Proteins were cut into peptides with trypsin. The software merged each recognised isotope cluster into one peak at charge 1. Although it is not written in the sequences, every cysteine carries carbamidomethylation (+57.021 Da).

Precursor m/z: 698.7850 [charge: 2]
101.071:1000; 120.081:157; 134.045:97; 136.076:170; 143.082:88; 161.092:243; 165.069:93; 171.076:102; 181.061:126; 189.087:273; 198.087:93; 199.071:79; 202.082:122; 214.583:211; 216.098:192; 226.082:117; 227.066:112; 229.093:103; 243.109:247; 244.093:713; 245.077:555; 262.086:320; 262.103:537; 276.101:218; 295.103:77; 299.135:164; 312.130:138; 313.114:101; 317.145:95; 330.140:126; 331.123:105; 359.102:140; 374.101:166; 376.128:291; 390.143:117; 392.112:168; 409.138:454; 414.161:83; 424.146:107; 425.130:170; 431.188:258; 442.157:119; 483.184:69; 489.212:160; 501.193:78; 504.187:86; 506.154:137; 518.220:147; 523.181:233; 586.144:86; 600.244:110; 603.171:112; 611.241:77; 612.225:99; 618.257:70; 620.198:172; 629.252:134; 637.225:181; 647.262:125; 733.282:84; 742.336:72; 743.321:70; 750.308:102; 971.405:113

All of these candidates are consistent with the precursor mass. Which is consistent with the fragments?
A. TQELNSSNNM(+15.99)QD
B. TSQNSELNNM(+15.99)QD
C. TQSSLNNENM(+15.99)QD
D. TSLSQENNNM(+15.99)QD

Answer: B, TSQNSELNNM(+15.99)QD. How many b and y ions does each candidate match? 5 for A, 11 for B, 5 for C and 6 for D.

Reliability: secure, 99%
Labelled peaks: imm(Q) at 101.07, y1 at 134.05, a2 at 161.09, b2-H2O at 171.08, b2 at 189.09, internal-SQ-H2O at 198.09, internal-NS at 202.08, internal-SQ at 216.10, internal-NN at 229.09, internal-QN at 243.11, y2-H2O at 244.09, y2-NH3 at 245.08, internal-NM(+15.99) at 262.09, y2 at 262.10, internal-M(+15.99)Q at 276.10, b3-H2O at 299.14, internal-SQN-H2O at 312.13, internal-NSE-H2O at 313.11, b3 at 317.15, internal-SQN at 330.14, internal-NSE at 331.12, internal-NNM(+15.99) at 376.13, internal-NM(+15.99)Q at 390.14, y3-NH3 at 392.11, y3 at 409.14, b4-NH3 at 414.16, b4 at 431.19, internal-LNNM(+15.99) at 489.21, b5-NH3 at 501.19, internal-NNM(+15.99)Q at 504.19, y4-NH3 at 506.15, b5 at 518.22, y4 at 523.18, y5-NH3 at 620.20, b6-H2O at 629.25, y5 at 637.23, b6 at 647.26, y6-NH3 at 733.28, b7-H2O at 742.34, b7-NH3 at 743.32, y6 at 750.31, b9-NH3 at 971.41